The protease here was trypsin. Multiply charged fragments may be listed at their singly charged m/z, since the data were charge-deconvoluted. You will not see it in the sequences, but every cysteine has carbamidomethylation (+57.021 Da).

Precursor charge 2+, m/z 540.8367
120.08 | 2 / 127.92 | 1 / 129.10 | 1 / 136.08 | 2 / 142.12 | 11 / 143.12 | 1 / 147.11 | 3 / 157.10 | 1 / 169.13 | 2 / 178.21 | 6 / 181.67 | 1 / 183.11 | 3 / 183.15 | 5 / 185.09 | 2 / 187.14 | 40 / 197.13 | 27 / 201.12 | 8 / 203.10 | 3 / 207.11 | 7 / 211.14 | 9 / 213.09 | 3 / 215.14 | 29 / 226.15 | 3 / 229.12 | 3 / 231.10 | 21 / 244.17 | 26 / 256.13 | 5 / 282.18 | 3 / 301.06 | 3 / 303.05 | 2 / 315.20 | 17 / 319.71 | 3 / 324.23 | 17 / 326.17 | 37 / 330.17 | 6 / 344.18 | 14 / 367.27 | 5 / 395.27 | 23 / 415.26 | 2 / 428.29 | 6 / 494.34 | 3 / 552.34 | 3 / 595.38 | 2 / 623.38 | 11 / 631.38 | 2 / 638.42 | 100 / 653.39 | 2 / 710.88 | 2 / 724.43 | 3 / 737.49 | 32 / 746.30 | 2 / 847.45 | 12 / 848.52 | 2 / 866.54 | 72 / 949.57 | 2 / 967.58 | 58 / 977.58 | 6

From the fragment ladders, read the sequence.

Given a precursor m/z of 540.8367 and a charge of 2+, the neutral mass equals 1079.659 Da.

Take water plus a proton (19.018) as the start and read the y series from the C-terminus:
y1 147.11: +128.09 = K
y2 244.17: +97.06 = P
y3 315.20: +71.03 = A
y4 428.29: +113.09 = L/I
y6 638.42: +210.13 = a gap, perhaps L/I + P
y7 737.49: +99.07 = V
y8 866.54: +129.05 = E
y9 967.58: +101.04 = T
Subtract the last y ion from the whole peptide (MH+): 113.09 = L/I

b series read N-terminus first; origin at a proton (1.007):
b2 215.14: +214.13 = a gap, perhaps L/I + T
b3 344.18: +129.04 = E
b? 653.39: +309.21 = residues not identified by this step

Together the steps give LTEV<gap 210.13>LAPK, with each open stretch written as its mass. Any L could be I.

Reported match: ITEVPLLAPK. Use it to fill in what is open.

210.13: PL, 210.137 by calculation
The peptide's calculated mass is 1079.659 Da.

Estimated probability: 99%
Fragment assignments: {"129.10": "y1-18", "147.11": "y1", "183.15": "PL-28 internal", "187.14": "a2", "197.13": "b2-18", "201.12": "EV-28 internal", "203.10": "TE-28 internal", "211.14": "PL internal", "213.09": "TE-18 internal", "215.14": "b2", "226.15": "y2-18", "229.12": "EV internal", "231.10": "TE internal", "244.17": "y2", "282.18": "LAP internal", "315.20": "y3", "319.71": "y6^2+", "324.23": "PLL internal", "326.17": "b3-18", "330.17": "TEV internal", "344.18": "b3", "395.27": "PLLA internal", "428.29": "y4", "638.42": "y6", "653.39": "b6", "737.49": "y7", "866.54": "y8", "949.57": "y9-18", "967.58": "y9"}